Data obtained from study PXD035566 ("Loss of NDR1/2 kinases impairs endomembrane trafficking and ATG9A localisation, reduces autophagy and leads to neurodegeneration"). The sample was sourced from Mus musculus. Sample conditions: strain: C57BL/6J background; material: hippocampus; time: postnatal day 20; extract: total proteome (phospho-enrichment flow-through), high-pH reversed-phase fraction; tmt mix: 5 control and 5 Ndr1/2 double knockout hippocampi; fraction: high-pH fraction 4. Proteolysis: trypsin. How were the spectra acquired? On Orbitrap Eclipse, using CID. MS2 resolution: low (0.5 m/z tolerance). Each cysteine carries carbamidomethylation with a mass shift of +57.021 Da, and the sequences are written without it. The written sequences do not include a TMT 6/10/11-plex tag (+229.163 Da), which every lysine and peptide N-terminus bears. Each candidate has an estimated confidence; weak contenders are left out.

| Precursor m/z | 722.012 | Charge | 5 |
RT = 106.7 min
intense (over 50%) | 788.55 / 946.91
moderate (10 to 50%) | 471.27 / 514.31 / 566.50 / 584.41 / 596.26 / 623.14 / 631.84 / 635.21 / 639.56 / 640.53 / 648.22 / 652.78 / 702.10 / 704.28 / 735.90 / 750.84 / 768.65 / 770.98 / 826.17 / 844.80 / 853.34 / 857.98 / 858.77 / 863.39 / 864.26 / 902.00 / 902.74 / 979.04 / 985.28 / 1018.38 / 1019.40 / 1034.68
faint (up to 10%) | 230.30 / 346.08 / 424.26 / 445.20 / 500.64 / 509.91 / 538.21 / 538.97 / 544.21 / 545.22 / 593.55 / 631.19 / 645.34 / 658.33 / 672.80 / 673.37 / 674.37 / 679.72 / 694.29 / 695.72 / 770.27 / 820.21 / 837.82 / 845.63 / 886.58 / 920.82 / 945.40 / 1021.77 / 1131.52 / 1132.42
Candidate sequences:
- SQVETEDLILKPGVVHVIDIDRGEEK (prob. 99%)
Calculated monoisotopic mass: 3605.0285 Da; Bond coverage: 13 of 25; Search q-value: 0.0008; Taxon: Mus musculus; Order taken from the database: S1-Q2, T5-E6, P12-H16, I18-D19, I20-D21, R22-K26
What each peak is: y_5++ 424.26, y_7++ 538.21, y_9++ 652.78, y_10++ 702.10, y_15++ 946.91, y_16+++ 750.84, y_17+++ 788.55, y_18+++ 826.17, y_20+++ 902.00, y_23+++ 1021.77, b_2 445.20, b_3 544.21, b_4 673.37, b_7 1018.38, b_7++ 509.91, b_8 1131.52, b_17+++ 768.65, b_19+++ 844.80, b_6-NH3 886.58, a_4 645.34, b_7 iso1 1019.40, b_8 iso1 1132.42